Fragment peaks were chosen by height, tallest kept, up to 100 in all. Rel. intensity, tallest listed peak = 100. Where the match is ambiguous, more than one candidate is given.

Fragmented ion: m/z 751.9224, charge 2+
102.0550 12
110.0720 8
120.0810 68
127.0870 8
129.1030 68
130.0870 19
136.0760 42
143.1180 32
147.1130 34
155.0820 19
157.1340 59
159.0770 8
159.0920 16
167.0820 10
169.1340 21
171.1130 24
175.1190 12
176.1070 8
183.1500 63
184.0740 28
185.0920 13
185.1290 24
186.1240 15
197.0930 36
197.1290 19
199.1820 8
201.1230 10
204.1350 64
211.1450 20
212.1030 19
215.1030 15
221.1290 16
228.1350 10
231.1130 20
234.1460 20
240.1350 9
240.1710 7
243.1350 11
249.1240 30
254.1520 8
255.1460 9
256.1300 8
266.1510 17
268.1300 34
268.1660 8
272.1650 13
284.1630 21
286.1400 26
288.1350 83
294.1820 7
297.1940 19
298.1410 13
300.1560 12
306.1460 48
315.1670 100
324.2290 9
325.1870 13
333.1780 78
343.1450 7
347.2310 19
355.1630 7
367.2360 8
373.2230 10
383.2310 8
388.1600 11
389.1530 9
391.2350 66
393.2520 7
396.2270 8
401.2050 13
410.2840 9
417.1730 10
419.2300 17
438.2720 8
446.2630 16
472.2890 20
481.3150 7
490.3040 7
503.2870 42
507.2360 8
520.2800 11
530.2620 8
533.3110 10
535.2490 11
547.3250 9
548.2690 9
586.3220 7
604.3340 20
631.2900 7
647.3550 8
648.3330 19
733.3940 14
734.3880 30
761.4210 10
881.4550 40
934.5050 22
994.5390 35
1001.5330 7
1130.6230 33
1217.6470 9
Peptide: ALGGPILFSNWLSK 0.99
Chemical formula: C72H111N17O18
Theoretical neutral mass: 1501.8293 Da
Error: +0.6 ppm
Matched intensity: 22%
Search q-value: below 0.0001
Measured neutral mass: 1501.830 Da
Fragment annotation:
120.08 → F immonium
129.10 → y1-H2O
130.09 → y1-NH3
147.11 → y1
157.13 → a2
159.09 → W immonium
185.13 → b2
234.15 → y2
347.23 → y3
396.23 → b5
533.31 → y4
647.36 → y5
734.39 → y6
881.46 → y7
994.54 → y8

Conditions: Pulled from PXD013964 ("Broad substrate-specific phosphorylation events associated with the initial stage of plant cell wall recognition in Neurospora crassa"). The sample is from Neurospora crassa. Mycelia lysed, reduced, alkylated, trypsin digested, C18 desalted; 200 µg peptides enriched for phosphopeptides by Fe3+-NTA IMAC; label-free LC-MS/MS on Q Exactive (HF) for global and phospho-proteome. Recorded for this sample: strain: FGSC 2489; genotype: wild type; medium: Vogel's salts, pre-grown on 2% sucrose; treatment: cellobiose; dose: 0.5%; time: 2 minute. Proteins were digested with trypsin.